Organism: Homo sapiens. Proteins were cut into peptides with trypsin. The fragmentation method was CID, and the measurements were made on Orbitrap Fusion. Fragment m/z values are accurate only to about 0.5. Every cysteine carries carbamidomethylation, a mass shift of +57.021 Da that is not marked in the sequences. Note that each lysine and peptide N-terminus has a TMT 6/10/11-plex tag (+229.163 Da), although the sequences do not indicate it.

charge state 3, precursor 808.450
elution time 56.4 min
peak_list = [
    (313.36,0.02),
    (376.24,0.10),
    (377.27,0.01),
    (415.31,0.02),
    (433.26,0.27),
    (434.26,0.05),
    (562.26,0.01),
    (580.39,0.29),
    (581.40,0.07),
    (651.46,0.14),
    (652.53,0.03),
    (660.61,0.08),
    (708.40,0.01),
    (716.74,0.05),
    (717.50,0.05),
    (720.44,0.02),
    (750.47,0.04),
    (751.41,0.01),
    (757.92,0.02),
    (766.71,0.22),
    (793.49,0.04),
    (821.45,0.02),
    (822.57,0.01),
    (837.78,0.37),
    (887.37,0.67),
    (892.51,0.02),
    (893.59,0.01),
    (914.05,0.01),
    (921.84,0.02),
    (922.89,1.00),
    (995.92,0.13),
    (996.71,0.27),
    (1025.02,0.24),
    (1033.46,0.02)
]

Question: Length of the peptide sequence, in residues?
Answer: 19 residues in total.

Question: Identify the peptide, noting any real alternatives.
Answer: QTFNPTDTNALVAAVAFGK, probability 0.99

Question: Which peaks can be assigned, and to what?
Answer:
376.24: y(1)
377.27: y(1) isotope
433.26: y(2)
434.26: y(2) isotope
580.39: y(3)
581.40: y(3) isotope
651.46: y(4)
652.53: y(4) isotope
660.61: b(10)++
716.74: b(11)++
720.44: b(4)
750.47: y(5)
751.41: y(5) isotope
766.71: b(12)++
821.45: y(6)
822.57: y(6) isotope
837.78: b(14)++
887.37: b(15)++
892.51: y(7)
893.59: y(7) isotope
922.89: b(16)++
995.92: b(17)++
1033.46: b(7)

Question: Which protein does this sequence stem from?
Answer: Mediator of RNA polymerase II transcription subunit 8 (MED8, Q96G25), residues 171 to 189.